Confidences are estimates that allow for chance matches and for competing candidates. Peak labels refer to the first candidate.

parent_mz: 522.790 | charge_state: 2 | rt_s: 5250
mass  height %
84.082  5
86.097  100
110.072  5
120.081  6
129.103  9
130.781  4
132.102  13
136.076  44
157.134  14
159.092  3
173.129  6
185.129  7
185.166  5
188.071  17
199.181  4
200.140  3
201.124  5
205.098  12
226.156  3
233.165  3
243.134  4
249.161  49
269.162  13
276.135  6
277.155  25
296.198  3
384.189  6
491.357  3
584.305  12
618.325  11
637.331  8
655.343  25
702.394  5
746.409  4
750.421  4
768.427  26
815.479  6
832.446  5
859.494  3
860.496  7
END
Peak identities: y1 at 132.102; y2 at 269.162; y3 at 384.189; y5 at 584.305; y6 at 655.343; y7 at 768.427; b2 at 277.155; y6-H2O at 637.331; y7-H2O at 750.421; a2 at 249.161; internal-IA-CO at 157.134; internal-SI-CO at 173.129; internal-IA at 185.129; internal-SI at 201.124; immonium L/I at 86.097; immonium H at 110.072; immonium Y at 136.076
Putative peptide: YLIASIDHL
How sure: 99%
Theoretical neutral mass: 1043.5651 Da; Matched intensity: 73%; Bond coverage: 6 of 8; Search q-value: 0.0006; Protein match: Origin recognition complex subunit 2 (ORC2, Q13416); Taxon: Homo sapiens; Observed mass: 1043.565 Da; Residues the ladder does not order: Y1-L2, S5-I6

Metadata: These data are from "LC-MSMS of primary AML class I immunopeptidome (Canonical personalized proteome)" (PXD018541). Sampled organism(s): Homo sapiens. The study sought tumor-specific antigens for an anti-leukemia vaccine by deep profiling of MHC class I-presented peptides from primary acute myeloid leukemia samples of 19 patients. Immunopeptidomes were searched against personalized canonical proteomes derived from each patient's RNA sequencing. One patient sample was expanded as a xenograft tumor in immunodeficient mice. Enzyme field: none; sample not digested. Tandem mass spectra were obtained on Q Exactive HF.